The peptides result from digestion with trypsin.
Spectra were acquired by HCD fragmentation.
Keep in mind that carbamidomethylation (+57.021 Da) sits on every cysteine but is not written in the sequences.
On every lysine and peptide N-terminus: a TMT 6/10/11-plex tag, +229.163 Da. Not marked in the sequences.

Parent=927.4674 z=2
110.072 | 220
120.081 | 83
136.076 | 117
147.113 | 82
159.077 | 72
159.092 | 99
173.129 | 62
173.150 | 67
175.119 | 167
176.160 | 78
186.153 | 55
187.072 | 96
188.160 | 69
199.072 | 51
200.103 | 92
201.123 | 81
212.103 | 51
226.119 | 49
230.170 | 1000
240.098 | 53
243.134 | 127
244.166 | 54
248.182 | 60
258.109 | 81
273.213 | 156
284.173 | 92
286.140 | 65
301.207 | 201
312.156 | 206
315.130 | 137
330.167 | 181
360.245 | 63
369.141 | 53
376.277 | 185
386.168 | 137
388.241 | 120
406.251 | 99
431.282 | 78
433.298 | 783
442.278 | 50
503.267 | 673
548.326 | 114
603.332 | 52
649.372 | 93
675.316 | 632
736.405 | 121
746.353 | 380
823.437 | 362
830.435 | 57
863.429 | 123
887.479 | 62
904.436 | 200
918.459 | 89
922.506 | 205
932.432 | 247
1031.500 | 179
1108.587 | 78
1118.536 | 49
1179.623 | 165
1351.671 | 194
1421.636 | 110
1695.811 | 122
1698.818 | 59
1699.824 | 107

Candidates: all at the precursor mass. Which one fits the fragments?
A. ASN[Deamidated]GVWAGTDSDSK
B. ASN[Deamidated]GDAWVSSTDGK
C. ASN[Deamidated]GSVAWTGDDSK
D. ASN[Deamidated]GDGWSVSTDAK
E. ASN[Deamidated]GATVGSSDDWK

Answer: B, ASN[Deamidated]GDAWVSSTDGK.

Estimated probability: 99%
Peak labels: 159.077 -> internal DA-CO; 159.092 -> immonium W; 187.072 -> internal DA; 230.170 -> whole tag; 273.213 -> a1; 301.207 -> b1; 360.245 -> a2; 376.277 -> y1; 388.241 -> b2; 433.298 -> y2; 503.267 -> b3; 548.326 -> y3; 649.372 -> y4; 675.316 -> b5; 736.405 -> y5; 746.353 -> b6; 823.437 -> y6; 904.436 -> a7; 918.459 -> precursor-H2O²⁺; 922.506 -> y7; 932.432 -> b7; 1031.500 -> b8; 1108.587 -> y8; 1118.536 -> b9; 1179.623 -> y9; 1351.671 -> y11; 1421.636 -> b12